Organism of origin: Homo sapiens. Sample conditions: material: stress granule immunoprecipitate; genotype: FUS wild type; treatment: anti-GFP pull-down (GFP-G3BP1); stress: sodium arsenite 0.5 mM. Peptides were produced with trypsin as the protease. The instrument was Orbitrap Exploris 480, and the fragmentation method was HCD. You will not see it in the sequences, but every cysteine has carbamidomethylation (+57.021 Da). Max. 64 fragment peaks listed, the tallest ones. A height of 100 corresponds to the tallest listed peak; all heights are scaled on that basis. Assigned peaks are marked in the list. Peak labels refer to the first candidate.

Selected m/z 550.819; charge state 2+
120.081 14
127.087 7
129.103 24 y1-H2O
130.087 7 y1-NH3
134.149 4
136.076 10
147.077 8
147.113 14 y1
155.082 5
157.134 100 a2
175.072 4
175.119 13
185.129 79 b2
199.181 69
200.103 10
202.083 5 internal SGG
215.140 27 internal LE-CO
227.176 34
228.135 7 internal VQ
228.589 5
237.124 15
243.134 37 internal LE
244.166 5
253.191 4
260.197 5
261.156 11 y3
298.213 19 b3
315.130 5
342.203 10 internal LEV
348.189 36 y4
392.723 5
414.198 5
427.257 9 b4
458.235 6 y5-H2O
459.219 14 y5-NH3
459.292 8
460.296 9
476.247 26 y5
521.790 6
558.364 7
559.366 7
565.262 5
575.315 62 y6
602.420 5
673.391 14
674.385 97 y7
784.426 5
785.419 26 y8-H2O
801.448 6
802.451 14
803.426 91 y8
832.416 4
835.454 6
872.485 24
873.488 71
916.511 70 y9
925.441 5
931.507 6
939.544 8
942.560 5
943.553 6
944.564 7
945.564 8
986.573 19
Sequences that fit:
  ALLEVVQSGGK (prob. 99%)
Theoretical neutral mass: 1099.6237 Da
Intensity explained: 62%
Bonds covered: 8 of 10
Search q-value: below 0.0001
Measured neutral mass: 1099.623 Da
Order taken from the database: A1-L2
Looks chimeric with: ILAQDVAQLK [z=2] - b2 at 227.176 | y2 at 260.197 | y4 at 459.292 | y5 at 558.364 | y6 at 673.391 | y7 at 801.448 | y8 at 872.485